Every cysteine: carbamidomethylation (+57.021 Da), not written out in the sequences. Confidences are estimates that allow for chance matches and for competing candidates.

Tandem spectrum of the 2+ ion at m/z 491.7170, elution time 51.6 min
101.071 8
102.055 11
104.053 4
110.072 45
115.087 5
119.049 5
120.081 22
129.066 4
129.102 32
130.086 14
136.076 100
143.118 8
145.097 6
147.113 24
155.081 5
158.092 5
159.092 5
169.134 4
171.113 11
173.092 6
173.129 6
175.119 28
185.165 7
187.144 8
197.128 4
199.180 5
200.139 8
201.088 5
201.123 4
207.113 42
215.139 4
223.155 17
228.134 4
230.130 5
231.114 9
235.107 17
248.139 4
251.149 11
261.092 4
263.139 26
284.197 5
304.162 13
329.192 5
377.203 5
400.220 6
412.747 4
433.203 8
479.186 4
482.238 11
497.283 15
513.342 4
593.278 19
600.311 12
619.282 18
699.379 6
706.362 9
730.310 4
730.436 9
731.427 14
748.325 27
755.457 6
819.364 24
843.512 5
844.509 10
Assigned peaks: 175.119: y1+; 304.162: y2+; 433.203: y3+; 619.282: y4+; 748.325: y5+; 819.364: y6+; 235.107: b2+; 158.092: y1-NH3+; 730.310: y5-H2O+; 207.113: a2+; 102.055: E immonium; 136.076: Y immonium; 159.092: W immonium
Candidate sequences:
1. YAEWEER: very high, 99%
PTMs: none | Formula: C44H59N11O15 | Theoretical neutral mass: 981.4192 Da | Matched intensity: 38% | Backbone bonds with an ion: 6 of 6 | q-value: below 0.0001 | Precursor neutral mass: 981.419 Da | Residues the ladder does not order: none

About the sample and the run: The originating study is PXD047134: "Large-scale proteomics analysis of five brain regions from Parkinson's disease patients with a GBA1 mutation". This one is from Homo sapiens. Experimental condition: material: brain tissue; clinical group: idiopathic Parkinson's disease. The sample was digested using trypsin. Spectra were recorded on Q Exactive HF using HCD fragmentation.